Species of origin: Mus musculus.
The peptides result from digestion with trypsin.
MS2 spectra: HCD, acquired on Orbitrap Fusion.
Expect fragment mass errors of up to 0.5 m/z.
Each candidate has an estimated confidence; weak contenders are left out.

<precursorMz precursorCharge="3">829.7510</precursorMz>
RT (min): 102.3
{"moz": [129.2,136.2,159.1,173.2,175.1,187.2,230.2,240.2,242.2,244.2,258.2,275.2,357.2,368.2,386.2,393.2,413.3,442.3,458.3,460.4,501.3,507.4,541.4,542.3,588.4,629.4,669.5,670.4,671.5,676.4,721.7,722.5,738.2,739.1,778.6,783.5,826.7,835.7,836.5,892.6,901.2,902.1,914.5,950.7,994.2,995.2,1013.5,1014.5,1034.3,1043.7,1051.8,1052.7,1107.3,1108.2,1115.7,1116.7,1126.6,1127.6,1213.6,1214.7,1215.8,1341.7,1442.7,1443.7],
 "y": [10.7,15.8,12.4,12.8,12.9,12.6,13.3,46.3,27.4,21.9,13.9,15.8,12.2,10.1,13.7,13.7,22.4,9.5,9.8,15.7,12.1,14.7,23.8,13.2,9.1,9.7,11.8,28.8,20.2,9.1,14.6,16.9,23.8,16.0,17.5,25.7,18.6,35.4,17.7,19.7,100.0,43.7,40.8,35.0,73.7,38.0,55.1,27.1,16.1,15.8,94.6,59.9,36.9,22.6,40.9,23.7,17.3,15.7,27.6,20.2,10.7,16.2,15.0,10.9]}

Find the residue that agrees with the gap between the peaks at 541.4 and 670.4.
The difference is 129.0, which corresponds to glutamate (E), residue mass 129.0.

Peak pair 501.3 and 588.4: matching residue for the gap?
The spacing of 87.1 matches serine (S), whose residue mass is 87.0.

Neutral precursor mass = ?
Taking the proton mass 1.00728 off the m/z and then multiplying by 3 gives 2486.231 Da.

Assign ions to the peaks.
175.1 y(1)
413.3 y(3)
541.4 y(4)
670.4 y(5)
783.5 y(6)
914.5 y(7)
1013.5 y(8)
507.4 y(8)++
1126.6 y(9)
1213.6 y(10)
1341.7 y(11)
1442.7 y(12)
835.7 y(14)++
901.2 y(15)++
950.7 y(16)++
994.2 y(17)++
1051.8 y(18)++
1115.7 y(19)++
258.2 b(3)
386.2 b(4)
501.3 b(5)
588.4 b(6)
240.2 b(3)-H2O
368.2 b(4)-H2O
230.2 a(3)
738.2 b(14)++ or y(19)-H2O+++
778.6 y(13)++ or b(15)-H2O++
1014.5 y(8) isotope
1214.7 y(10) isotope
1443.7 y(12) isotope

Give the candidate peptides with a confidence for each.
GSLQDSVMNLTQSIVMLEQHTR
Estimated probability: 99%
Competing matches: none in contention